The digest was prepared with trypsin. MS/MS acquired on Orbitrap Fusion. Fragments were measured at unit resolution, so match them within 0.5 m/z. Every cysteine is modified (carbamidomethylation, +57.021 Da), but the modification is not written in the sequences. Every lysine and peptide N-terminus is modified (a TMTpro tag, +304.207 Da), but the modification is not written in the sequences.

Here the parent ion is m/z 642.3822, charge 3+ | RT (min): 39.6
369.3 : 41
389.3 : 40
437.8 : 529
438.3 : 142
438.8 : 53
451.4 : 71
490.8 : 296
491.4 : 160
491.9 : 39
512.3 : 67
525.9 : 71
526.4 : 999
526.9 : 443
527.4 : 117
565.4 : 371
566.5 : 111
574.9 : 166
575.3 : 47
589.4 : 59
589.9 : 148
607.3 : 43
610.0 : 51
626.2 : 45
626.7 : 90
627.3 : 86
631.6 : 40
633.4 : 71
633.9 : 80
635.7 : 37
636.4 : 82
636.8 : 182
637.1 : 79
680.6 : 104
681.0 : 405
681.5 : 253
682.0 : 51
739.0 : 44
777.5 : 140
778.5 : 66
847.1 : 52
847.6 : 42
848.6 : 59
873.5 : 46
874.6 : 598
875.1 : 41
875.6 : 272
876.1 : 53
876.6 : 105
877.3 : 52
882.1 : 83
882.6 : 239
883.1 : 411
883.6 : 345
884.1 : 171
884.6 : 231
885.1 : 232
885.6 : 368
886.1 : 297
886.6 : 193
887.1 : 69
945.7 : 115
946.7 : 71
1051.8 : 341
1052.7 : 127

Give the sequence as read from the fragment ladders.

The precursor m/z of 642.3822 at charge 3+ translates to a neutral mass of 1924.125 Da.

y series | from C-terminus | start H2O + H+ (19.018):
y1 451.4: +432.4 = K(+304.21)
y2 565.4: +114.0 = N
y3 680.6: +115.2 = D
y4 777.5: +96.9 = P
y5 874.6: +97.1 = P
y6 945.7: +71.1 = A
From the final y ion to the whole peptide (MH+): 979.4 = a stretch that the mass alone does not identify

Partial sequence: [gap 979.4]APPDNK.

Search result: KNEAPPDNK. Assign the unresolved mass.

The gap of 979.4 is [+304.2071]-K[+304.2071]NE, calculated 979.595.
The peptide's calculated mass is 1924.120 Da.

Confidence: secure, 99%
Marked peaks: y1 +K = 451.4 | y2 +N = 565.4 | y3 +D = 680.6 | y4 +P = 777.5 | y4(2+) = 389.3 | y5 +P = 874.6 | y5(2+) = 437.8 | y6 +A = 945.7 | b1(2+) +K = 369.3 | b3(2+) +NE = 490.8 | b4 +A = 1051.8 | b4(2+) = 526.4 | b5(2+) +P = 574.9 | b7(2+) +PD = 681.0 | prec-H2O(3+) = 636.8 | y2+i = 566.5 | y4+i = 778.5 | y6+i = 946.7 | b4+i = 1052.7